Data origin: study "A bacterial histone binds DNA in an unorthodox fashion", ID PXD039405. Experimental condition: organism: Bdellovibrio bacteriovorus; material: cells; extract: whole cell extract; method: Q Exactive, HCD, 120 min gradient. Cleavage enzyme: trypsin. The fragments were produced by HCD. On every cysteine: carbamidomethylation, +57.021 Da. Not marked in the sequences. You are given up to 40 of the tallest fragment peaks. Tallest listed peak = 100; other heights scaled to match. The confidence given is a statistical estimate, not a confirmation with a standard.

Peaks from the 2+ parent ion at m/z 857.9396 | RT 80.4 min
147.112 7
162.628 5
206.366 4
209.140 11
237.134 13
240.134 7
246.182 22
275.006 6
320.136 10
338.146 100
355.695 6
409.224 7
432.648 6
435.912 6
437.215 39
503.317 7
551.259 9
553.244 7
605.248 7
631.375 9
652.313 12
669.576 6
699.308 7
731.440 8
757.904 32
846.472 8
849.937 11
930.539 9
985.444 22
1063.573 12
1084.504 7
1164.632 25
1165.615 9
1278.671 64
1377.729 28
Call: AEHVNTFADVQGSIVK
Match confidence: almost certain
Modified residues: none
Calculated monoisotopic mass: 1713.8686 Da
Precursor mass error: -2.3 ppm
Share of listed intensity explained: 78%
Stretches of unproven order: A1-E2, F7-D9, G12-I14
Marked peaks:
147.112 7 y1
162.628 5 unknown
206.366 4 unknown
209.140 11 internal HV-CO
237.134 13 internal HV
240.134 7 unknown
246.182 22 y2
275.006 6 unknown
320.136 10 b3-H2O
338.146 100 b3
355.695 6 unknown
409.224 7 unknown
432.648 6 unknown
435.912 6 unknown
437.215 39 b4
503.317 7 y5
551.259 9 b5
553.244 7 unknown
605.248 7 unknown
631.375 9 y6
652.313 12 b6
669.576 6 unknown
699.308 7 unknown
731.440 8 unknown
757.904 32 y14++
846.472 8 unknown
849.937 11 unknown
930.539 9 unknown
985.444 22 b9
1063.573 12 y10
1084.504 7 b10
1164.632 25 y11
1165.615 9 unknown
1278.671 64 y12
1377.729 28 y13